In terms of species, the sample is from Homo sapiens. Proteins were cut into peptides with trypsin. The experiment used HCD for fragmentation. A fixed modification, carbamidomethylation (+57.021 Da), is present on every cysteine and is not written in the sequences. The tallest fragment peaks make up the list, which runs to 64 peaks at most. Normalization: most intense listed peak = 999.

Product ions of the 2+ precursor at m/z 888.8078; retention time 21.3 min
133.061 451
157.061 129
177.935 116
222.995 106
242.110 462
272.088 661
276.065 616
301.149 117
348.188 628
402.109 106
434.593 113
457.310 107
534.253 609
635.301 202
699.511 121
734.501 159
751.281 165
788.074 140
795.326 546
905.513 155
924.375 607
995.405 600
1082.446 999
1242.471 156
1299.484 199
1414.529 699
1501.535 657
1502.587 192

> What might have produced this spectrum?
* DCSN[+0.9840]GCSAECTGEGGSK - 99%

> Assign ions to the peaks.
276.065 b2, 348.188 y4, 534.253 y6, 635.301 y7, 751.281 y15^2, 795.326 y8, 924.375 y9, 995.405 y10, 1082.446 y11, 1242.471 y12, 1299.484 y13, 1414.529 y14, 1501.535 y15

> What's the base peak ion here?
Ion: y11. m/z: 1082.446. Corresponds to the last 11 residues (SAECTGEGGSK), charge 1+.

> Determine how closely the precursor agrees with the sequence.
-1.3 ppm, based on a calculated m/z of 888.8089.

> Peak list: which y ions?
y4, y6, y7, y8, y9, y10, y11, y12, y13, y14 and y15.